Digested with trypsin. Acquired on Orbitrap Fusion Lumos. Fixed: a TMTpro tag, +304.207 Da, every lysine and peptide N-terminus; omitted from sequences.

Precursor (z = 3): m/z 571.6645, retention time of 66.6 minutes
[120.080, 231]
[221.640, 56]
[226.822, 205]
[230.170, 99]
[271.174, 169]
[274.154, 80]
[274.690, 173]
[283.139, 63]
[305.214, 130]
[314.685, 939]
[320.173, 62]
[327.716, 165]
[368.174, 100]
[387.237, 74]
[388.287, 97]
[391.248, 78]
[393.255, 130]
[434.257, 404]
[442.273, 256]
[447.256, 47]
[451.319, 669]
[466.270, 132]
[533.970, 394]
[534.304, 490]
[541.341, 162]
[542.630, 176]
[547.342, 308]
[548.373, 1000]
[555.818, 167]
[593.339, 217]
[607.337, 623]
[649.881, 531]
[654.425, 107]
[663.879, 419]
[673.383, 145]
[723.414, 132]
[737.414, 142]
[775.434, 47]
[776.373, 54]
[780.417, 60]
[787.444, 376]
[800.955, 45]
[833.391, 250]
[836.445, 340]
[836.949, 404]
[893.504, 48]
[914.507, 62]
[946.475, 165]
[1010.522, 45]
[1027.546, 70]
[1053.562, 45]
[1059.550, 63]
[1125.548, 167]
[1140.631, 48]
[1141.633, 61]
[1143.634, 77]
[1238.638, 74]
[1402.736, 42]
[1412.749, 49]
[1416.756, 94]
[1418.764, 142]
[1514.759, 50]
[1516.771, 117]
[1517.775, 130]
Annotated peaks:
y5++	274.154
y8 +GGD	776.373
y9 +G	833.391
y10 +I	946.475
b1 +H	442.273
b1++	221.640
b2 +V	541.341
b2++	271.174
b3 +L	654.425
b3++	327.716
intact tag	305.214
Peptide candidates: {"HVLIIGGGDGAMLR": "90%"}
Modifications: only the fixed ones | Chemical formula: C69[13C]7H130N20[15N]2O20S | Theoretical neutral mass: 1711.9728 Da | Precursor error: -0.7 ppm | Matched intensity: 13% | Stretches of unproven order: G7-D9, G10-R14